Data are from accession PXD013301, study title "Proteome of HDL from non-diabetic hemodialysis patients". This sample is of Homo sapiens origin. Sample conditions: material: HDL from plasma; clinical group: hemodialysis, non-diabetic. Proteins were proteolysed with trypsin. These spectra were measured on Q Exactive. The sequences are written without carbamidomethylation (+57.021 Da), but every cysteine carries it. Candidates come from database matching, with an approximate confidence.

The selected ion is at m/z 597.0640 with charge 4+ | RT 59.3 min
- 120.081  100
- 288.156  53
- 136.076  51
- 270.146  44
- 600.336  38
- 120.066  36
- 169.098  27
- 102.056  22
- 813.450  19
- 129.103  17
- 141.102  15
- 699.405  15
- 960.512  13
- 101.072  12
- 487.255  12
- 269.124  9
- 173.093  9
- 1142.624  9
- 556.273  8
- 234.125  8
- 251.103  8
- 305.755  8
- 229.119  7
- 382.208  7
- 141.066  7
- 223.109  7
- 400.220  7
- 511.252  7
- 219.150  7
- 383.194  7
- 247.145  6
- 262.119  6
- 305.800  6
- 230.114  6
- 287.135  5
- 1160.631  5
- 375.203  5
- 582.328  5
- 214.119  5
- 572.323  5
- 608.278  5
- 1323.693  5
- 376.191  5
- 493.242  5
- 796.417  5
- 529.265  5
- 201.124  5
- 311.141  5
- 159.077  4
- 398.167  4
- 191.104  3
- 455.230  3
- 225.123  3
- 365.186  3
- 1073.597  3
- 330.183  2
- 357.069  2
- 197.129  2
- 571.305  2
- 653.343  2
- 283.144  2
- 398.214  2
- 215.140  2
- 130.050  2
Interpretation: KAGTELVNFLSYFVELGTQPAT
Certainty: 99%
Modified residues: none
Calculated mass: 2384.2264 Da
Explained intensity: 87%
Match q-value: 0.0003
Species: Homo sapiens
Neutral mass: 2384.227 Da
Peak labels: 120.07 is y1 | 191.10 is y2 | 288.16 is y3 | 487.26 is b5 | 600.34 is b6 | 699.41 is b7 | 813.45 is b8 | 960.51 is b9 | 1073.60 is b10 | 1160.63 is b11 | 1323.69 is b12 | 102.06 is y1-H2O | 173.09 is y2-H2O | 270.15 is y3-H2O | 556.27 is y6-H2O | 582.33 is b6-H2O | 796.42 is b8-NH3 | 1142.62 is b11-H2O | 653.34 is b12-H2O^2 | 141.07 is int. GT-H2O | 141.10 is int. PA-CO | 159.08 is int. GT | 169.10 is int. PA | 201.12 is int. LS | 214.12 is int. VN | 219.15 is int. FV-CO | 223.11 is int. SY-CO | 229.12 is int. VE | 230.11 is int. TQ | 234.13 is int. NF-CO | 247.15 is int. FV | 251.10 is int. SY | 262.12 is int. NF | 269.12 is int. GTQ-H2O | 283.14 is int. YF-CO | 287.14 is int. GTQ | 311.14 is int. YF | 375.20 is int. NFL | 400.22 is int. LGTQ | 511.25 is int. FLSY | 101.07 is immonium Q | 120.08 is immonium F | 136.08 is immonium Y